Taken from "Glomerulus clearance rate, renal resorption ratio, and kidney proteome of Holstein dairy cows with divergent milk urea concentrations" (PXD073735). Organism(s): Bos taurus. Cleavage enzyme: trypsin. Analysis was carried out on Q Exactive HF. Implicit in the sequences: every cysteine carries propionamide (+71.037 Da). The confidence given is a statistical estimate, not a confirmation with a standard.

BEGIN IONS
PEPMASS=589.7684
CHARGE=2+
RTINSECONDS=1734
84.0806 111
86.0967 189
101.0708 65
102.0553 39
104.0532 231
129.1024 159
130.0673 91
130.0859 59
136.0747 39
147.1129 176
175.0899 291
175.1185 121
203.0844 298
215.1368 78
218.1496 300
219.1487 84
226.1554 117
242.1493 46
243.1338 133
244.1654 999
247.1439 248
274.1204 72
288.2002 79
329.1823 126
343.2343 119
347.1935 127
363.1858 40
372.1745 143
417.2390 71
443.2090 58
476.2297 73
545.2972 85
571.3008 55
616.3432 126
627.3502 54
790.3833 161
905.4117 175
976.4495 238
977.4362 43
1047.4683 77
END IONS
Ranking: {"MAADCAQELR": "firm"}
Modified residues: only the fixed ones
Molecular formula: C46H79N15O17S2
Monoisotopic mass: 1177.5220 Da
Bond coverage: 9 of 9
Order not shown by the fragments: none
Marked peaks:
203.0844  b2
175.0899  a2
976.4495  y8
104.0532  immonium M
86.0967  immonium L/I
905.4117  y7
790.3833  y6
616.3432  y5
175.1185  y1
545.2972  y4
288.2002  y2
1047.4683  y9
274.1204  b3
417.2390  y3
101.0708  immonium Q
102.0553  immonium E